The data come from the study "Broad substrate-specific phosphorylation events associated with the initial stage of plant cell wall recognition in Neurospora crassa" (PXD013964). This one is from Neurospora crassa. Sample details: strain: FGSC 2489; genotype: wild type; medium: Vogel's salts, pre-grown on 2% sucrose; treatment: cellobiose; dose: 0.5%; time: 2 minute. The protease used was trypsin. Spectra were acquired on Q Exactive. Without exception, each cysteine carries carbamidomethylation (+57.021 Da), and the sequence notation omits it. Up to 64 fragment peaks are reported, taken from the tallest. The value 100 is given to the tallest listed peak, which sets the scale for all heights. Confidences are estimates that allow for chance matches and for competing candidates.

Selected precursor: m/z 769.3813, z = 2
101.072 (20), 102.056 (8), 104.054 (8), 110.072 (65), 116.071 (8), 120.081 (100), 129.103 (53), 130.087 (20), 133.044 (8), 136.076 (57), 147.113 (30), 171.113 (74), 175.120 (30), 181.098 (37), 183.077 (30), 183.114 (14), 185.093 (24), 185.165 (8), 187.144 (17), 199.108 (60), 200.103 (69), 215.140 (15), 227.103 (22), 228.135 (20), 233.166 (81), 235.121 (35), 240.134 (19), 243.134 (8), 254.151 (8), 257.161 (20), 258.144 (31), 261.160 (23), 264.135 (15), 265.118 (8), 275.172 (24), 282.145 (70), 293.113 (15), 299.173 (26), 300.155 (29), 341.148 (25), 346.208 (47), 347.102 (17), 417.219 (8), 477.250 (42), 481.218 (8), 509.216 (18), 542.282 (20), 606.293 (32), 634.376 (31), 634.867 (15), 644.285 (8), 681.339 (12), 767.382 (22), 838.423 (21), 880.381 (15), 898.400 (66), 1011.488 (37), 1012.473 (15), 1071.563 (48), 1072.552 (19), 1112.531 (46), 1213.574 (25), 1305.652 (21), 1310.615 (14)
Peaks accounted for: 147.113 y1+ +K; 275.172 y2+ +Q; 346.208 y3+ +A; 477.250 y4+ +M; 606.293 y5+ +E; 898.400 y7+ +EY; 1011.488 y8+ +L; 1112.531 y9+ +T; 1213.574 y10+ +T; 228.135 b3+ +GGI; 129.103 y1-H2O+; 130.087 y1-NH3+; 257.161 y2-H2O+; 258.144 y2-NH3+; 880.381 y7-H2O+; 282.145 int. PTT-H2O; 300.155 int. PTT; 542.282 int. PTTLE; 101.072 Imm-Q; 102.056 Imm-E; 104.054 Imm-M; 136.076 Imm-Y
Best candidate: GGIPTTLEYEMAQK
Posterior probability: 99%
Other possibilities: none in contention
Modified residues: none; Formula: C67H108N16O23S; Calculated mass: 1536.7494 Da; Error: -0.9 ppm; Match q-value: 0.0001; Protein: Mitochondrial import inner membrane translocase subunit tim50 (tim50, Q874C1); Neutral mass: 1536.748 Da; Order taken from the database: G1-I3, E8-Y9